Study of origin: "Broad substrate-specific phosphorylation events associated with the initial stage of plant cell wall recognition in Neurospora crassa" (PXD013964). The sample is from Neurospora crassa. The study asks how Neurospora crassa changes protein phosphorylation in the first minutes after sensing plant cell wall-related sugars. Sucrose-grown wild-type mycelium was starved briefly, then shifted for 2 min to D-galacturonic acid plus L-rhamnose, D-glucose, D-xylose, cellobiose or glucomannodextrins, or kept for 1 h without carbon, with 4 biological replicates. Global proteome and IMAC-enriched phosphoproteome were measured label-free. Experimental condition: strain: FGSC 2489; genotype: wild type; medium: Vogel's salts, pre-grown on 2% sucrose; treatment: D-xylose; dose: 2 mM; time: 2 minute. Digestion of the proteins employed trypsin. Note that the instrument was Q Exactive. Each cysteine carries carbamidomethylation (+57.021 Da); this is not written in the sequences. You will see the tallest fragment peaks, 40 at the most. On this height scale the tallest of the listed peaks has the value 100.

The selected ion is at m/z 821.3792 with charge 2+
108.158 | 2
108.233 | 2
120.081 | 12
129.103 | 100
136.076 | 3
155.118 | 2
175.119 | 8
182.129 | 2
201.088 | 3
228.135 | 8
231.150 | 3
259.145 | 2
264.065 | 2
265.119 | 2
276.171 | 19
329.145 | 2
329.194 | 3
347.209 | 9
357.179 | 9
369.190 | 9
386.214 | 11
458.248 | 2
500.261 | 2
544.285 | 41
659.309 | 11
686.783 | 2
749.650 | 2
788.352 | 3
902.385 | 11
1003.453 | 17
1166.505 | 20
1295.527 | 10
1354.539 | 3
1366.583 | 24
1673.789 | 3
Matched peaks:
- 120.081: imm. F
- 136.076: imm. Y
- 175.119: y(1)
- 201.088: internal-AE
- 259.145: b(2)-NH3
- 265.119: internal-YT
- 276.171: b(2)
- 329.194: b(3)-H2O
- 347.209: b(3)
- 369.190: y(3)-NH3
- 386.214: y(3)
- 544.285: y(5)
- 659.309: y(6)
- 788.352: y(7)
- 902.385: y(8)
- 1003.453: y(9)
- 1166.505: y(10)
- 1366.583: y(12)
Likeliest peptide: FKAEYTNEDGTPNR
Confidence: confident
Chemical formula: C70H104N20O26
Precursor error: +0.5 ppm
Cleavages seen: 10 of 13
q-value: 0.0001
Taxon: Neurospora crassa
Neutral mass: 1640.744 Da
Order not shown by the fragments: F1-K2, G10-T11, P12-N13